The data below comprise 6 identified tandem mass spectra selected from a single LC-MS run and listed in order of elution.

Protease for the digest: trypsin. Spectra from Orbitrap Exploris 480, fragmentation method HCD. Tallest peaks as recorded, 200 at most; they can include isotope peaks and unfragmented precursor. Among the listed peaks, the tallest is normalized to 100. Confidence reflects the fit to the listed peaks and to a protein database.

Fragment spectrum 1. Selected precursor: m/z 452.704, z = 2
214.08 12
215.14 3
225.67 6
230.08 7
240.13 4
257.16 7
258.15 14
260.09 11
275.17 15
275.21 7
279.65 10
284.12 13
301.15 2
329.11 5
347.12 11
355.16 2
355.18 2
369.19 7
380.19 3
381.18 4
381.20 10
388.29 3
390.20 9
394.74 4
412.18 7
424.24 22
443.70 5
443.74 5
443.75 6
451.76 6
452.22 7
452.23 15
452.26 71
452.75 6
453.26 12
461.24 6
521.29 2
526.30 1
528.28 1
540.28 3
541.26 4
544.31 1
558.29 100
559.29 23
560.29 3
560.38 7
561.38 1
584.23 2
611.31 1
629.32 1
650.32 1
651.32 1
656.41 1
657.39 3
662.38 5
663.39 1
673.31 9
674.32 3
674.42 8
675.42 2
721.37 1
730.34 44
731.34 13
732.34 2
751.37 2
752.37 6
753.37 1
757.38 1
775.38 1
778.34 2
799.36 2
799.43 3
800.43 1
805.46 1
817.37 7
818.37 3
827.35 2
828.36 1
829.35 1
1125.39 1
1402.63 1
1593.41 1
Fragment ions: y5 558.29, y7 730.34, y5 13C 559.29, y2 275.17, y2-NH3 258.15, int DPA 284.12, y7 13C 731.34, b3-H2O 214.08, int SGD 260.09, b4 347.12, y5 2+ 279.65, y3 390.20, y6 673.31, y8 817.37, int PADQ 412.18, y2-H2O 257.16, y4 461.24, precursor-H2O 2+ 443.70, b4-H2O 329.11, y5-NH3 541.26, y5-H2O 540.28, y5 13C2 560.29, y8 13C 818.37, y6 13C 674.32, y8-H2O 799.36, y7 13C2 732.34
Sequences that fit: {"SSGDPADQK": "confident"}
Backbone bonds with an ion: 7 of 8
Measured neutral mass: 903.393 Da
Order taken from the database: Q8-K9

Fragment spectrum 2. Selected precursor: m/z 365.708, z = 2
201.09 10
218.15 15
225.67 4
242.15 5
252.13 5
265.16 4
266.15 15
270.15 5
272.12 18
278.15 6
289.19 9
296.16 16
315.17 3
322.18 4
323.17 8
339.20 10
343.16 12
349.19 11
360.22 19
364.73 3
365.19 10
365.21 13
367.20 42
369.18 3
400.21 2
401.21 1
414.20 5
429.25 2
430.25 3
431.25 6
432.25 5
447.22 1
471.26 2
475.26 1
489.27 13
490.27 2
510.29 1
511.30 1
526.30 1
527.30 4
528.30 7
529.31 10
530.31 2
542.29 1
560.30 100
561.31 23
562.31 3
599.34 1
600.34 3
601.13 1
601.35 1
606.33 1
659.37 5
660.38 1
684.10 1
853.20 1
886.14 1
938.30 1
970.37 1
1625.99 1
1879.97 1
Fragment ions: y6 560.30, y6 13C 561.31, y4 360.22, int AEA 272.12, y2 218.15, y5 489.27, int AEAA 343.16, int AE 201.09, y3 289.19, b3 242.15, y7 659.37, y6 13C2 562.31, y5 13C 490.27, y5-H2O 471.26, y7 13C 660.38, y6-H2O 542.29
Sequences that fit: {"AVAEAAAK": "confident"}
Backbone bonds with an ion: 6 of 7
Measured neutral mass: 729.401 Da
Order taken from the database: A7-K8

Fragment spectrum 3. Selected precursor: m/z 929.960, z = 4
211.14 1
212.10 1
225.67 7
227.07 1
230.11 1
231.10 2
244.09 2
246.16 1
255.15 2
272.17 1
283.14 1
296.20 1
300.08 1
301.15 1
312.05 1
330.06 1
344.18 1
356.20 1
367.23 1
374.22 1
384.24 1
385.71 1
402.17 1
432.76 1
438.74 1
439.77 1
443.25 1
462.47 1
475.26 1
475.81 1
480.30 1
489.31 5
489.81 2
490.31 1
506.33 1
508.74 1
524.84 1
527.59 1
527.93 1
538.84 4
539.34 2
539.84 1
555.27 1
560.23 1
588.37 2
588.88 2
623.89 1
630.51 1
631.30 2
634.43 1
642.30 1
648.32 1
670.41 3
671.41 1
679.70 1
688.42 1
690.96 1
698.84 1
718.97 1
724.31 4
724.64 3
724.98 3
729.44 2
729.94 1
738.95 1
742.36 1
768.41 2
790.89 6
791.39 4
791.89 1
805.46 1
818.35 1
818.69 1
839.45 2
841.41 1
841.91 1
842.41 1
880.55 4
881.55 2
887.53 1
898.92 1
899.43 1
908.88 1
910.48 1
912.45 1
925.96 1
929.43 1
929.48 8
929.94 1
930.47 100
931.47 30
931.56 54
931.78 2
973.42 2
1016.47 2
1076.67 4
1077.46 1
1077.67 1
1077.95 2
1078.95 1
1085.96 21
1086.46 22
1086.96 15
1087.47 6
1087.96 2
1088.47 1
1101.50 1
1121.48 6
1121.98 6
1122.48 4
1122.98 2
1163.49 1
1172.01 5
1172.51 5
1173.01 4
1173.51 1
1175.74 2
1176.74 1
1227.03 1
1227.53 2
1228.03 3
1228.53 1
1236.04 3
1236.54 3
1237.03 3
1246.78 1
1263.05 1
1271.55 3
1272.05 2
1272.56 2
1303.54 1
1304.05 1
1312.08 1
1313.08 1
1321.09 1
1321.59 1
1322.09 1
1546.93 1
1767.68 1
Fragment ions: y19 2+ 13C 1086.46, y19 2+ 1085.96, y19 2+ 13C2 1086.96, y20 2+ 1121.48, y20 2+ 13C 1121.98, y19 2+ 13C3 1087.47, b9 2+ 489.31, y21 2+ 13C 1172.51, y21 2+ 1172.01, y21 2+ 13C2 1173.01, b10 2+ 538.84, b10 1076.67, y20 2+ 13C2 1122.48, y19 3+ 724.31, b8 880.55, y22 2+ 13C 1236.54, y19 3+ 13C 724.64, b6 670.41, y22 2+ 1236.04, y23 2+ 1271.55, y19 3+ 13C2 724.98, y22 2+ 13C2 1237.03, y22-NH3 2+ 13C 1228.03, y23 2+ 13C 1272.05, b11 2+ 588.37, y23 2+ 13C2 1272.56, b2 231.10, b11 2+ 13C 588.88, y22-NH3 2+ 1227.53, y19-NH3 2+ 13C 1077.95, int EN 244.09, b9 2+ 13C 489.81, y9 1016.47, b10 2+ 13C 539.34, y6 631.30, y20 2+ 13C3 1122.98, b11 1175.74, b14-H2O 2+ 729.44, y2-NH3 255.15, b8 13C 881.55, b12 1246.78, y2 272.17, y22-NH3 2+ 13C2 1228.53, b3 344.18, b14-H2O 2+ 13C 729.94, b4 443.25, y21-NH3 2+ 1163.49, b10 13C 1077.67, b11 13C 1176.74, b12 2+ 623.89, y22-H2O 2+ 1227.03, y23-NH3 2+ 1263.05, y21 2+ 13C3 1173.51, y24 2+ 13C2 1322.09, int AQT-H2O 283.14, y24 2+ 13C 1321.59, y16 2+ 908.88, y19-NH3 2+ 1077.46, y24 2+ 1321.09, int PVV 296.20, b6 13C 671.41, b10 2+ 13C2 539.84, int PL 211.14, int PLPVV 506.33, b9 2+ 13C2 490.31, y9 2+ 508.74, b15 1546.93, y24-H2O 2+ 1312.08, int QT-H2O 212.10, int QT 230.11, int AQT 301.15, b9-H2O 2+ 480.30, int PVVA 367.23, b7 2+ 384.24
Sequences that fit: {"TELVKVPLPVVAQTAPEQQEENNADNRDNGGMPR": "confident"}
Backbone bonds with an ion: 17 of 33
Measured neutral mass: 3715.811 Da
Order taken from the database: T1-E2, K5-V6, P16-Q18, Q19-D25, N26-D28, N29-M32, P33-R34

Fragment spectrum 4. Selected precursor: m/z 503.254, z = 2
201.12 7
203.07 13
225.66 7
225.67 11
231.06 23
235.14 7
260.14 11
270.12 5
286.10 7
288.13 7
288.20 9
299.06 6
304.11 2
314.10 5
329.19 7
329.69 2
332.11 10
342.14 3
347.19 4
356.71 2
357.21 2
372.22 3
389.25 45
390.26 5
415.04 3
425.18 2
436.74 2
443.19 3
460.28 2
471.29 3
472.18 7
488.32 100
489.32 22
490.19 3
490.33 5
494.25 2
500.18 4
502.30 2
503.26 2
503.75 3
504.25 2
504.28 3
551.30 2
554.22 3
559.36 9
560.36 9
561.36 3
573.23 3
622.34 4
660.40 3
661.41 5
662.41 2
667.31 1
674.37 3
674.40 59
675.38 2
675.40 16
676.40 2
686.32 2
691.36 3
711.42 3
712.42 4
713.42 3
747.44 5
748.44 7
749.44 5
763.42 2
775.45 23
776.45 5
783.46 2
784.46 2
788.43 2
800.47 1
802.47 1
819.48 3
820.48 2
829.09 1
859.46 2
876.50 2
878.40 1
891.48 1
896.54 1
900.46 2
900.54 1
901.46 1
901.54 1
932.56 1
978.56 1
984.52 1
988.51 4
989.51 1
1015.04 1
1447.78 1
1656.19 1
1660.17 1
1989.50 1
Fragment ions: y4 488.32, y5 674.40, y3 389.25, b2 231.06, y6 775.45, y4 13C 489.32, y5 13C 675.40, a2 203.07, int TW-CO 260.14, b3 332.11, y2 288.20, int TW 288.13, y5-NH3 2+ 329.19, int VT 201.12, y4 13C2 490.33, b3-H2O 314.10, y3 13C 390.26, y6 13C 776.45, int TW-H2O 270.12, b4-H2O 500.18, y3-NH3 372.22, y4-NH3 471.29, precursor-H2O 2+ 494.25, a3 304.11, y7-H2O 2+ 436.74, y5-NH3 2+ 13C 329.69, y5 13C2 676.40
Sequences that fit: {"DDTWVTLR": "confident"}
Backbone bonds with an ion: 5 of 7
Measured neutral mass: 1004.493 Da
Order taken from the database: L7-R8

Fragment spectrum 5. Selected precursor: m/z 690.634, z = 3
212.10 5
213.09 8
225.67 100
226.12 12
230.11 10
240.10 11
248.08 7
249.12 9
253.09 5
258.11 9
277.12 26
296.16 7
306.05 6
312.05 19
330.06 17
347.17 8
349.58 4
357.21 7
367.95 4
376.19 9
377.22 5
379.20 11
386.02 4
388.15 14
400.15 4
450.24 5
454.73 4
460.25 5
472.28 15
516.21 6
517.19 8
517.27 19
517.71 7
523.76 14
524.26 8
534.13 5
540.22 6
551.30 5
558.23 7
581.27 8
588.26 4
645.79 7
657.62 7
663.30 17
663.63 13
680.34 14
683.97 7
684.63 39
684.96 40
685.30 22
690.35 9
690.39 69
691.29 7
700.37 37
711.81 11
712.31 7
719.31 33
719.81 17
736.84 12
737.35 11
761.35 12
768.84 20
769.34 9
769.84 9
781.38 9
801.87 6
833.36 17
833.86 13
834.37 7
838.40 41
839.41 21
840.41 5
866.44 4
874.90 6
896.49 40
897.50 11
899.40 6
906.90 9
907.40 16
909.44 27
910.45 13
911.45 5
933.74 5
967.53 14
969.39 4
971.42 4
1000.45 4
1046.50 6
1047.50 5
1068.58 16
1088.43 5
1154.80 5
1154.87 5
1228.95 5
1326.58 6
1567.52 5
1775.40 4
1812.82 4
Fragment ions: y8 838.40, precursor-H2O 3+ 13C 684.96, precursor-H2O 3+ 684.63, y13 2+ 719.31, y9 909.44, precursor-H2O 3+ 13C2 685.30, y8 13C 839.41, y14 2+ 768.84, y5 517.27, y13 2+ 13C 719.81, y15 2+ 833.36, y16 2+ 13C 907.40, y10 2+ 523.76, y6 680.34, b3-NH3 388.15, y9 13C 910.45, y15 2+ 13C 833.86, y14-CH4SO 2+ 736.84, b2-H2O 240.10, y14-CH4SO 2+ 13C 737.35, a2 230.11, b2 258.11, y14 2+ 13C2 769.84, y14 2+ 13C 769.34, y16 2+ 906.90, int FEV 376.19, y7 781.38, y10 2+ 13C 524.26, y3 347.17, y11 2+ 581.27, b4-NH3 517.19, y15 2+ 13C2 834.37, y12 2+ 645.79, b4-H2O 516.21, y16-CH4SO 2+ 874.90, y10 1046.50, y10 13C 1047.50, y8 13C2 840.41, y9 13C2 911.45, y4 460.25, y17 2+ 971.42
Sequences that fit: {"QEFEVM[Oxidation]EDHAGTYGLGDR": "confident"}
Backbone bonds with an ion: 15 of 17
Protein's organism: Homo sapiens
Measured neutral mass: 2068.880 Da
Order taken from the database: G16-R18

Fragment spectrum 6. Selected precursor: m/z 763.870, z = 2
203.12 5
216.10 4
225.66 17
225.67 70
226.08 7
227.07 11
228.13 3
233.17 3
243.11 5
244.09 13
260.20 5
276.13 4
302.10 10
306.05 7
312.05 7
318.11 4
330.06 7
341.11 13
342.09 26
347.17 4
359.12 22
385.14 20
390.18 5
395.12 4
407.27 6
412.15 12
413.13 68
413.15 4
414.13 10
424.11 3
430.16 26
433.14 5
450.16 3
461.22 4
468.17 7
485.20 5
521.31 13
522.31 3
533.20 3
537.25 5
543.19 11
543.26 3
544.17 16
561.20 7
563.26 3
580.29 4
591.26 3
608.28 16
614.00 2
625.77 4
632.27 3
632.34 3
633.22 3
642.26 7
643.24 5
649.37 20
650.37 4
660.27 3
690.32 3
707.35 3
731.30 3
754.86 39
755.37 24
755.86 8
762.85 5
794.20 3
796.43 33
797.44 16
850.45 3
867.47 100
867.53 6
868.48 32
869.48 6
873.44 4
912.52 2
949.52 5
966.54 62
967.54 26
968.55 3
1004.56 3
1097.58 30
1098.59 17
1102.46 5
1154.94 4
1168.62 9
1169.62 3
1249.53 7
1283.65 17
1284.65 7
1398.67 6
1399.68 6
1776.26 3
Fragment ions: y7 867.47, b4-NH3 413.13, y8 966.54, precursor-H2O 2+ 754.86, y6 796.43, y7 13C 868.48, y9 1097.58, b3-NH3 342.09, b4 430.16, y8 13C 967.54, precursor-H2O 2+ 13C 755.37, b3 359.12, y5 649.37, y9 13C 1098.59, y11 1283.65, b5-NH3 544.17, y6 13C 797.44, y4 521.31, b3-H2O 341.11, b2 244.09, b4-H2O 412.15, b5-H2O 543.19, b2-NH3 227.07, b4-NH3 13C 414.13, int DDA 302.10, y10 1168.62, precursor-H2O 2+ 13C2 755.86, b5 561.20, b2-H2O 226.08, b6-H2O 642.26, y11 13C 1284.65, b11-H2O 1249.53, y7 13C2 869.48, y12 13C 1399.68, y3 407.27, y12 1398.67, y8-NH3 949.52, int FQN 390.18, int DDAM 433.14, b6-NH3 643.24, b10-H2O 1102.46, y2 260.20, int FQNF 537.25, int QN 243.11, b4-H2O 13C 413.15, int FQ 276.13, a2 216.10, y5 13C 650.37, int DAM 318.11, int AFQN 461.22, int AFQ 347.17, y10 13C 1169.62, y4 13C 522.31, y7-NH3 850.45, b6 660.27, y8 13C2 968.55, y5-NH3 632.34, b7 731.30, a5 533.20, a6 632.27
Sequences that fit: {"QDDAMVAFQNFIK": "confident"}
Backbone bonds with an ion: 11 of 12
Measured neutral mass: 1525.725 Da
Order taken from the database: I12-K13